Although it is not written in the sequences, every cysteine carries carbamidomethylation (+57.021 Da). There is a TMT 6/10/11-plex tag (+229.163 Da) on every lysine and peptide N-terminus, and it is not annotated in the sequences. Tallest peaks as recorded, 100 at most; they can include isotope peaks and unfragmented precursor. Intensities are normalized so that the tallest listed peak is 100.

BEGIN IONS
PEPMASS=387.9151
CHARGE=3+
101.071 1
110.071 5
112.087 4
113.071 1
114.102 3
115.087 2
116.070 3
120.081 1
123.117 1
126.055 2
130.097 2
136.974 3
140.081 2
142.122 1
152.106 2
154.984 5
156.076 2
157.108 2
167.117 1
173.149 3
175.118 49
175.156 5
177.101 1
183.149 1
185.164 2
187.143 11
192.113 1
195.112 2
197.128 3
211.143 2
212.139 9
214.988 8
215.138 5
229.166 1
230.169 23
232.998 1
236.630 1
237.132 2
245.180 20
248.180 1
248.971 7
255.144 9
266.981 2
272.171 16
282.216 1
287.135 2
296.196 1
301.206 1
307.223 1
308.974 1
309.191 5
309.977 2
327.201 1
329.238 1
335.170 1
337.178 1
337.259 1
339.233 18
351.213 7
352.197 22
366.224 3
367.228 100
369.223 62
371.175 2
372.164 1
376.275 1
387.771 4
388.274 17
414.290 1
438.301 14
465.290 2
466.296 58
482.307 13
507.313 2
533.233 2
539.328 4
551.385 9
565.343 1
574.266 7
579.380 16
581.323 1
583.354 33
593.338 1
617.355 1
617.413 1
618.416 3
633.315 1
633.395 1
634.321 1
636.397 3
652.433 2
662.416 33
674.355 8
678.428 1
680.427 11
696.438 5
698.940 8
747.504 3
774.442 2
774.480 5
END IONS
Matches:
1. HVLTIPPR, 99%
PTMs: only the fixed ones
Chemical formula: C51[13C]4H93N14[15N]O12
Theoretical neutral mass: 1160.7233 Da
Precursor error: +0.2 ppm
Intensity explained: 73%
Bond coverage: 7 of 7
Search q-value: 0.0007
Precursor neutral mass: 1160.723 Da
Ion assignments: 110.071 immonium H, 112.087 immonium R-17, 157.108 y1-18, 167.117 PP-28 internal, 175.118 y1, 183.149 IP-28 internal, 187.143 LT-28 internal, 195.112 PP internal, 197.128 LT-18 internal, 211.143 IP internal, 215.138 LT internal, 230.169 intact tag, 255.144 y2-17, 272.171 y2, 339.233 a1, 351.213 y3-18, 352.197 y3-17, 367.228 b1, 369.223 y3, 438.301 a2, 466.296 b2, 482.307 y4, 551.385 a3, 565.343 y5-18, 579.380 b3, 583.354 y5, 652.433 a4, 662.416 b4-18, 678.428 y6-18, 680.427 b4, 696.438 y6

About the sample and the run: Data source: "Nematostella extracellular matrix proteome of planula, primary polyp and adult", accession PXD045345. Source organism: Nematostella vectensis. The proteins underwent trypsin digestion. Spectra were acquired on Q Exactive.